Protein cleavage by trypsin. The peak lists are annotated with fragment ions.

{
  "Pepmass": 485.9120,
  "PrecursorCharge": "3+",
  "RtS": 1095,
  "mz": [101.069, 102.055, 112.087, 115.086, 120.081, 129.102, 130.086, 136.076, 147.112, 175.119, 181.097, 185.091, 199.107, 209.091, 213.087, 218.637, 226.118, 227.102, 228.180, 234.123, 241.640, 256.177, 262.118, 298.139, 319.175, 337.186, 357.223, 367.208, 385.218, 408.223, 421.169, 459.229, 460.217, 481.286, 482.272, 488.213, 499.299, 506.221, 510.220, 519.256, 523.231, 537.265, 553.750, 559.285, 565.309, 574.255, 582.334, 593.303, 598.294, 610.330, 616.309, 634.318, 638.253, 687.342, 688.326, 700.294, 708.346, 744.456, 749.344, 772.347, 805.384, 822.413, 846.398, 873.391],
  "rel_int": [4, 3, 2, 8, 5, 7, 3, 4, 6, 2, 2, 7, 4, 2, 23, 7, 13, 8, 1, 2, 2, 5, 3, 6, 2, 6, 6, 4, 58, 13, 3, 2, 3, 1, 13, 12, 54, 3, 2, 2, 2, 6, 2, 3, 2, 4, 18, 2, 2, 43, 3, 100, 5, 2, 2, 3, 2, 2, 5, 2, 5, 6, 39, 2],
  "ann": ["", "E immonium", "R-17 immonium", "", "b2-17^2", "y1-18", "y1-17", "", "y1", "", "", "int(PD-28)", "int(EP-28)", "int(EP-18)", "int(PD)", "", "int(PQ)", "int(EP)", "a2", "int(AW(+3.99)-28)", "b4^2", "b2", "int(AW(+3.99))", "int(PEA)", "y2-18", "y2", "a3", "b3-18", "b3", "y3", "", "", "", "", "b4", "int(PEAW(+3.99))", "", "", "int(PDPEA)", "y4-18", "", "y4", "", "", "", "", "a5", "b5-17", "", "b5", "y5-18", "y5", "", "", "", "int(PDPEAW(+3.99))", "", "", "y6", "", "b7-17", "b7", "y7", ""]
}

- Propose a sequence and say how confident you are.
  RVEPQPDPEAW(+3.99)K 0.90

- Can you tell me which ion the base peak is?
  Ion: y5. m/z: 634.318. Corresponds to the last 5 residues (PEAWK), charge 1+.

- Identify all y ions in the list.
  y1, y2, y3, y4, y5, y6 and y7.

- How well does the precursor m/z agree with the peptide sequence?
  From the calculated m/z, 485.9124, an error of -0.8 ppm follows.

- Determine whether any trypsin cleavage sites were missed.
  The count is 1, after R1.